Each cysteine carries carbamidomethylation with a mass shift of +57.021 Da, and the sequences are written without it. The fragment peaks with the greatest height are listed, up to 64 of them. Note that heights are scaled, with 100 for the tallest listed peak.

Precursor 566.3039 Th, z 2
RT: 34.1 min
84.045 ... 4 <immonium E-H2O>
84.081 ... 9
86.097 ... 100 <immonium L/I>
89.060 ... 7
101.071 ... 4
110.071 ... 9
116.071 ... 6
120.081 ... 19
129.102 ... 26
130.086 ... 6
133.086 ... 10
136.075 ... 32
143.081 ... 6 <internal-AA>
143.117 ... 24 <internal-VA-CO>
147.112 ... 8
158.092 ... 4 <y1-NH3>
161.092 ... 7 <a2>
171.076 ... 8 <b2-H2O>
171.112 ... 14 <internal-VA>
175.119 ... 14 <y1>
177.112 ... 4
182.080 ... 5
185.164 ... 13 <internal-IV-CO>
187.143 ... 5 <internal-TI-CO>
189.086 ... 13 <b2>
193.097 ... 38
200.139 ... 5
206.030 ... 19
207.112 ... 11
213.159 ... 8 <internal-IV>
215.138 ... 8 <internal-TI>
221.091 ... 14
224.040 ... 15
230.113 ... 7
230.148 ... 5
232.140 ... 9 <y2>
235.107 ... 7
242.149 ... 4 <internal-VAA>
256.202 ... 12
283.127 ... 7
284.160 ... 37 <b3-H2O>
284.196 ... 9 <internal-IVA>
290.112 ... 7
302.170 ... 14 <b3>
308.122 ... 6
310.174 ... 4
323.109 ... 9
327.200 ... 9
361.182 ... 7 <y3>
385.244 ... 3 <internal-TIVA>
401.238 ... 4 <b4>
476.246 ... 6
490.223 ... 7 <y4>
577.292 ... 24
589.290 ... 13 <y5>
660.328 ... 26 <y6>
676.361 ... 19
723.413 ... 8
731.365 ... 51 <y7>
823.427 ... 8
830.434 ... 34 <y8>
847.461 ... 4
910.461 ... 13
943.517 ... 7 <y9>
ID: STIVAAVEEGR - 99%
Modified residues: none | Molecular formula: C47H82N14O18 | Calculated monoisotopic mass: 1130.5932 Da | Mass error: +0.1 ppm | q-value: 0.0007 | Precursor neutral mass: 1130.593 Da | Peptide ends: one end was not made by the enzyme | Residues whose order the peaks leave open: S1-T2

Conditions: Sample conditions: material: lung. enzyme=trypsin. The experiment used HCD for fragmentation.